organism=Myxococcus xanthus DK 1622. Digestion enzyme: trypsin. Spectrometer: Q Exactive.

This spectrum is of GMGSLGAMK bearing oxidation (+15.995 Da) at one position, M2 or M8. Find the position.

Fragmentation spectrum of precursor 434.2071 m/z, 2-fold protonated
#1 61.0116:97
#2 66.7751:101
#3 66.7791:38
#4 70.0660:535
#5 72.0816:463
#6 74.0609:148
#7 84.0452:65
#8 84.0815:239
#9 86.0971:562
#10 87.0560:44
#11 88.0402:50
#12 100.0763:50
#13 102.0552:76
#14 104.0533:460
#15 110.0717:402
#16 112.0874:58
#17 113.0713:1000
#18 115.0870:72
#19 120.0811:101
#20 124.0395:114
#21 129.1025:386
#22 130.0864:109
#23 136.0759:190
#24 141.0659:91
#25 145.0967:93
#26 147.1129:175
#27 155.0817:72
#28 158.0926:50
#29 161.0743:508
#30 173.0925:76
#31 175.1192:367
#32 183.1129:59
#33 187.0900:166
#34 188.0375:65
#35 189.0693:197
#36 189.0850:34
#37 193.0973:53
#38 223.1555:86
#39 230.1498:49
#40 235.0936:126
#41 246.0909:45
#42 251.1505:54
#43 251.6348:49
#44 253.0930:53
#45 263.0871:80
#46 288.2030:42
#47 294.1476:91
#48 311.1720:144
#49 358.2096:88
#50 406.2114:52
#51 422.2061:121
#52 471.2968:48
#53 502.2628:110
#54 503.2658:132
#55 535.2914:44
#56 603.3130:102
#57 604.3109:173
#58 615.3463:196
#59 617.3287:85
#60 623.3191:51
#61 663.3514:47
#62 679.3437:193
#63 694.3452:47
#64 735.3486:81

Judged by b2+ at 189.0693, y4+ at 422.2061 and y7+ at 679.3437, the fit is to M8 and not to M2. Assigned site M8: GMGSLGAM(ox)K.

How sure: 0.99
Fragment ions: 147.1129 y1+, 294.1476 y2+, 422.2061 y4+, 535.2914 y5+, 679.3437 y7+, 189.0693 b2+, 246.0909 b3+, 129.1025 y1-H2O+, 130.0864 y1-NH3+, 230.1498 y2-CH4SO+, 358.2096 y4-CH4SO+, 604.3109 y6-H2O+, 615.3463 y7-CH4SO+, 161.0743 a2+, 84.0815 immonium K-NH3, 86.0971 immonium L/I, 104.0533 immonium M